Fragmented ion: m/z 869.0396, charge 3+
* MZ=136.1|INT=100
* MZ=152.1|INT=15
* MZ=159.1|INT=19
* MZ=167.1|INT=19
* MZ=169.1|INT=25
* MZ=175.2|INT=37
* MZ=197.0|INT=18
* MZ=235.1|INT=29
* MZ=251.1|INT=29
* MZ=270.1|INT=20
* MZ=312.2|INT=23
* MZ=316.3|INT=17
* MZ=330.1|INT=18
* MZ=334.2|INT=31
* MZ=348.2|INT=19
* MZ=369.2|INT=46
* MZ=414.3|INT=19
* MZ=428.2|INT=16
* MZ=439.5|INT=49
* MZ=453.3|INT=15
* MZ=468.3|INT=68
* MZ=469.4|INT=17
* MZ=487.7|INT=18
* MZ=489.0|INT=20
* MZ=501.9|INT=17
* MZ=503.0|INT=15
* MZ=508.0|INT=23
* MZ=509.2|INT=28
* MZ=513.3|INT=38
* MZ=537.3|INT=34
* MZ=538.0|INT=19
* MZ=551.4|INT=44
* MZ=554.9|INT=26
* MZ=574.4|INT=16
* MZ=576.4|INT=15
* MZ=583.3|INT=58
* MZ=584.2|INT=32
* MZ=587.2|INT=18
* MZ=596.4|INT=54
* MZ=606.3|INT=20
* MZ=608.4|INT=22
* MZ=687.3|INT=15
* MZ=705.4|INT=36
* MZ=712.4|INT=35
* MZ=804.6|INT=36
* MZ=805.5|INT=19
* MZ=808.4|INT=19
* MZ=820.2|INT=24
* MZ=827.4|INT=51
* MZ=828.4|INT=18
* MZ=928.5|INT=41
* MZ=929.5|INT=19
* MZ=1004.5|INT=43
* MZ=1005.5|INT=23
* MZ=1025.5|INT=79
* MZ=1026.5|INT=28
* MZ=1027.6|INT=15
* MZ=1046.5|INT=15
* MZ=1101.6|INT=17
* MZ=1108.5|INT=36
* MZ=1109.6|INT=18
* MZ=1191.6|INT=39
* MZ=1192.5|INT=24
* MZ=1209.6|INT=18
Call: VPHLEEVMS(+79.97)PVTT(+79.97)PTDEDVGHR [0.90]
Share of listed intensity explained: 56%
Backbone bonds with an ion: 15 of 21
Source protein: Protein Aster-B (Gramd1b, Q80TI0)
Residues: 573-594
Species: Mus musculus
Precursor neutral mass: 2604.097 Da
Ion assignments:
* MZ=136.1|INT=100 <?>
* MZ=152.1|INT=15 <?>
* MZ=159.1|INT=19 <?>
* MZ=167.1|INT=19 <?>
* MZ=169.1|INT=25 <a2>
* MZ=175.2|INT=37 <y1>
* MZ=197.0|INT=18 <b2>
* MZ=235.1|INT=29 <?>
* MZ=251.1|INT=29 <?>
* MZ=270.1|INT=20 <?>
* MZ=312.2|INT=23 <y2>
* MZ=316.3|INT=17 <b3-H2O>
* MZ=330.1|INT=18 <?>
* MZ=334.2|INT=31 <b3>
* MZ=348.2|INT=19 <?>
* MZ=369.2|INT=46 <y3>
* MZ=414.3|INT=19 <y7(2+)>
* MZ=428.2|INT=16 <?>
* MZ=439.5|INT=49 <?>
* MZ=453.3|INT=15 <?>
* MZ=468.3|INT=68 <y4>
* MZ=469.4|INT=17 <y4 isotope>
* MZ=487.7|INT=18 <?>
* MZ=489.0|INT=20 <?>
* MZ=501.9|INT=17 <y13(3+)>
* MZ=503.0|INT=15 <?>
* MZ=508.0|INT=23 <?>
* MZ=509.2|INT=28 <?>
* MZ=513.3|INT=38 <y9(2+)>
* MZ=537.3|INT=34 <?>
* MZ=538.0|INT=19 <?>
* MZ=551.4|INT=44 <b10-H3PO4(2+)>
* MZ=554.9|INT=26 <y10-H3PO4(2+)>
* MZ=574.4|INT=16 <?>
* MZ=576.4|INT=15 <b5>
* MZ=583.3|INT=58 <y5>
* MZ=584.2|INT=32 <?>
* MZ=587.2|INT=18 <?>
* MZ=596.4|INT=54 <?>
* MZ=606.3|INT=20 <?>
* MZ=608.4|INT=22 <?>
* MZ=687.3|INT=15 <b6-H2O>
* MZ=705.4|INT=36 <b6>
* MZ=712.4|INT=35 <y6>
* MZ=804.6|INT=36 <b7>
* MZ=805.5|INT=19 <b7 isotope>
* MZ=808.4|INT=19 <?>
* MZ=820.2|INT=24 <?>
* MZ=827.4|INT=51 <y7>
* MZ=828.4|INT=18 <y7 isotope>
* MZ=928.5|INT=41 <y8>
* MZ=929.5|INT=19 <y8 isotope>
* MZ=1004.5|INT=43 <b9-H3PO4>
* MZ=1005.5|INT=23 <b9-H3PO4 isotope>
* MZ=1025.5|INT=79 <y9>
* MZ=1026.5|INT=28 <y9 isotope>
* MZ=1027.6|INT=15 <?>
* MZ=1046.5|INT=15 <?>
* MZ=1101.6|INT=17 <b10-H3PO4>
* MZ=1108.5|INT=36 <y10-H3PO4>
* MZ=1109.6|INT=18 <y10-H3PO4 isotope>
* MZ=1191.6|INT=39 <?>
* MZ=1192.5|INT=24 <?>
* MZ=1209.6|INT=18 <y11-H3PO4>

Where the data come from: Species: Mus musculus. Which instrument? Orbitrap Fusion Lumos. MS2 resolution: low (0.5 m/z tolerance).